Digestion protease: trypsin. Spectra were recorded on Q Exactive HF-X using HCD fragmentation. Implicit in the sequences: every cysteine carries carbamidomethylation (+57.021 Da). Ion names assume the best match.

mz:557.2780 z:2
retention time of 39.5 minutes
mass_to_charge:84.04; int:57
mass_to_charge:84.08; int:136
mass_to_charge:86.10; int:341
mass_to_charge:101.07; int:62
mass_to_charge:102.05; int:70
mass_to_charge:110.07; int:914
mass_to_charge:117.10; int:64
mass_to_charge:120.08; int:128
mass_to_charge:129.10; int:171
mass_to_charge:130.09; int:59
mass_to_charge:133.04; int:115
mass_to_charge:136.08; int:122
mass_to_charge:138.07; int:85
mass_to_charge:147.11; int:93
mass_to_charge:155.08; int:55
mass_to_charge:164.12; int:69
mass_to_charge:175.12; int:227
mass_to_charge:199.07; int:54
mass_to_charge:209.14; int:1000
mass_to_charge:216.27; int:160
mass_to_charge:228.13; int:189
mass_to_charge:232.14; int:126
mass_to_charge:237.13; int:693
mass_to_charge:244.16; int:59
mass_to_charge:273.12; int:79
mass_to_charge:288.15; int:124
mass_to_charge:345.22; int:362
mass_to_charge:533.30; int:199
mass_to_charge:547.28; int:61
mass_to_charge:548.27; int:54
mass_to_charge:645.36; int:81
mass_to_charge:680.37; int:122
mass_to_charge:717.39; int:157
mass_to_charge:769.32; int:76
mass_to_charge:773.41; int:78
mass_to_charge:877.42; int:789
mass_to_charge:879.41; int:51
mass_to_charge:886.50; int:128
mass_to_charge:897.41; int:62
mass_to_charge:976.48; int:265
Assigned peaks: L/I immonium 86.10, H immonium 110.07, C(cam) immonium 133.04, y1 175.12, a2 209.14, y2 232.14, b2 237.13, y3 345.22, y5 547.28, prec-H2O²⁺ 548.27, y7 717.39, y8 877.42, y9 976.48
Leading candidate: HVCGLSDLGR (confidence 99%)
Modifications: only the fixed ones; Monoisotopic mass: 1112.5397 Da; Precursor mass error: +1.6 ppm; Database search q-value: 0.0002; Order not shown by the fragments: G4-L5, S6-D7